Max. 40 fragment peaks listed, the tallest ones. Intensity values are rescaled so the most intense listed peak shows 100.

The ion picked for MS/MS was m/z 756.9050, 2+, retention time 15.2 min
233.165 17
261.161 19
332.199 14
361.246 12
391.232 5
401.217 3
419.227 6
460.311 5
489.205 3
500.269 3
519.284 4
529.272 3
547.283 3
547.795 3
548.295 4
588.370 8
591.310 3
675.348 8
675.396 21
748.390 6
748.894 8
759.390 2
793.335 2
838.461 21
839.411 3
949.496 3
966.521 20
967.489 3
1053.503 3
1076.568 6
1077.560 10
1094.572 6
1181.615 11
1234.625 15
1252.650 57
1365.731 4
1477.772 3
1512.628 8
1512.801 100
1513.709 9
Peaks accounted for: 361.25 -> y3, 460.31 -> y4, 588.37 -> y5, 675.40 -> y6, 838.46 -> y7, 966.52 -> y8, 1094.57 -> y9, 547.80 -> y9++, 1181.62 -> y10, 591.31 -> y10++, 1252.65 -> y11, 1365.73 -> y12, 261.16 -> b2, 332.20 -> b3, 419.23 -> b4, 547.28 -> b5, 675.35 -> b6, 1053.50 -> b9, 949.50 -> y8-NH3, 1076.57 -> y9-H2O, 1077.56 -> y9-NH3, 1234.63 -> y11-H2O, 401.22 -> b4-H2O, 529.27 -> b5-H2O, 233.17 -> a2, 391.23 -> a4, 748.39 -> precursor-NH3++, 1512.80 -> precursor, 548.30 -> y9++ 13C, 748.89 -> precursor-NH3++ 13C
Possible identities:
1) FIASQQYSQVTLK (confident, 99%)
Mods: none
Chemical formula: C69H109N17O21
Calculated monoisotopic mass: 1511.7984 Da
Precursor mass error: -1.9 ppm
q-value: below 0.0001
Protein match: 2-amino-3-ketobutyrate coenzyme A ligase (kbl, B2ULD3)
Position in protein: 28-40
Taxon: Akkermansia muciniphila
Observed mass: 1511.795 Da
Order not shown by the fragments: T11-K13

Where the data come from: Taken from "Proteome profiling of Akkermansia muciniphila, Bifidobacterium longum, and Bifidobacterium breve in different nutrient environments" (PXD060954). Derived from Akkermansia muciniphila ATCC BAA-835. The study asks how glycans shape growth and protein expression of Akkermansia muciniphila, Bifidobacterium breve and Bifidobacterium longum in monoculture and pairwise co-culture. Cultures were grown anaerobically for 24 h in BHI base medium alone or with glucose + N-acetylglucosamine, mucin or arabinoxylan, with three biological replicates each, and analysed by label-free proteomics. Experimental condition: strain: ATCC BAA-835; treatment: monoculture; medium: BHI base medium; material: cell pellet; time: 24 h. The protein sample was treated with trypsin for digestion. The measurements were made on timsTOF Pro.